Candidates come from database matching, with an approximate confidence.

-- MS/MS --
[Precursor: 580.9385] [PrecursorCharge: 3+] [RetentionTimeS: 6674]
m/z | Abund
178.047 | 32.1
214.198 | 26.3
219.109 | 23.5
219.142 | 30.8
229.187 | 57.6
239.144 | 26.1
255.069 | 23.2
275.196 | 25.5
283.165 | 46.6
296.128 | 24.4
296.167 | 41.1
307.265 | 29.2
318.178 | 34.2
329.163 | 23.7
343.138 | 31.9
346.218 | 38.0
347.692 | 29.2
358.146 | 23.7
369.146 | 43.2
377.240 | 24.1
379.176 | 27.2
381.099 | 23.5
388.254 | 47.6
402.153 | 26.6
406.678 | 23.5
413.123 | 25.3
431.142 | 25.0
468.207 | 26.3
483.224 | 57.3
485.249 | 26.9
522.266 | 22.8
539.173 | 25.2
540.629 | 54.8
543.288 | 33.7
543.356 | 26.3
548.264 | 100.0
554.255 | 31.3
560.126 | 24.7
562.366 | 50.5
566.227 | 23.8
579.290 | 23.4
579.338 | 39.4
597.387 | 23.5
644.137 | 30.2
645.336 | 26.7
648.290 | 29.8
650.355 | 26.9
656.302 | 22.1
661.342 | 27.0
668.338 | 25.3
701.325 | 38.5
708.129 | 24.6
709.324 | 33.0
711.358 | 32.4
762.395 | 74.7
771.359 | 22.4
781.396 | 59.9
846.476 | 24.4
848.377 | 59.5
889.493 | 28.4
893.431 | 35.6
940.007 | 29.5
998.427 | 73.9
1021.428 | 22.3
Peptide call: ESVNAAFEMTLTEGNK (90%)
Mods: none; Calculated monoisotopic mass: 1739.8036 Da; Error: -5.7 ppm; From protein: Enoyl-CoA hydratase, mitochondrial (Echs1, P14604); Position in protein: 242-257; Taxon: Rattus norvegicus; Residues whose order the peaks leave open: E1-N4, A5-E8, T12-E13, G14-K16
Identified fragments: {"548.264": "y5", "762.395": "y7", "848.377": "b8", "483.224": "b5-H2O", "701.325": "b7-H2O", "893.431": "y8", "318.178": "y3", "554.255": "b6-H2O", "661.342": "y6", "656.302": "y12++"}

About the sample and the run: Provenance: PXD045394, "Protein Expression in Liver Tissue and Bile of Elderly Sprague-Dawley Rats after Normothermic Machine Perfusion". The sample derives from Rattus norvegicus. The sample: strain: Sprague-Dawley; material: liver tissue. The protease here was trypsin. Data acquired on impact II.